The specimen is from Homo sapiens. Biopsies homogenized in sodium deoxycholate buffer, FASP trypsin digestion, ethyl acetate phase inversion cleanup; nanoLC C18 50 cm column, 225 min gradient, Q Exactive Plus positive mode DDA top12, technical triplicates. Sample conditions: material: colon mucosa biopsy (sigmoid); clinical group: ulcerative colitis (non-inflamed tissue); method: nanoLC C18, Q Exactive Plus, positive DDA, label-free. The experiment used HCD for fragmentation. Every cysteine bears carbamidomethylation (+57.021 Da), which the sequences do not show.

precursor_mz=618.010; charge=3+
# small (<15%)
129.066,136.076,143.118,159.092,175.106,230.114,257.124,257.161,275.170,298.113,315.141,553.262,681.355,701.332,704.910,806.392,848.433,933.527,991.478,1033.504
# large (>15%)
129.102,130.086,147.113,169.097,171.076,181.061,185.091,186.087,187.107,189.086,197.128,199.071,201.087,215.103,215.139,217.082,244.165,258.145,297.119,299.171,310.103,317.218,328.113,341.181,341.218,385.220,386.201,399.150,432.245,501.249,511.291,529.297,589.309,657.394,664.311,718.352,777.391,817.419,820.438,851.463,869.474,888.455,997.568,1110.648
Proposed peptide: VDTQGQLIKPDKPN[Deamidated]GIK
Certainty: almost certain
Elemental formula: C81H138N22O27; Theoretical neutral mass: 1851.0102 Da; Protein: UDP-N-acetylhexosamine pyrophosphorylase (UAP1, Q16222); Species: Homo sapiens; Measured neutral mass: 1851.008 Da
Ions assigned:
| m/z | ion |
|---|---|
| 129.10 | y1-H2O |
| 869.47 | y8 |
| 529.30 | y5 |
| 299.17 | int GQL |
| 130.09 | y1-NH3 |
| 317.22 | y3 |
| 147.11 | y1 |
| 997.57 | y9 |
| 215.10 | b2 |
| 589.31 | b11-H2O++ |
| 657.39 | y6 |
| 187.11 | a2 |
| 851.46 | y8-H2O |
| 432.25 | y4 |
| 341.18 | int KPD |
| 1110.65 | y10 |
| 704.91 | y13++ |
| 553.26 | int PDKPN[Deamidated] |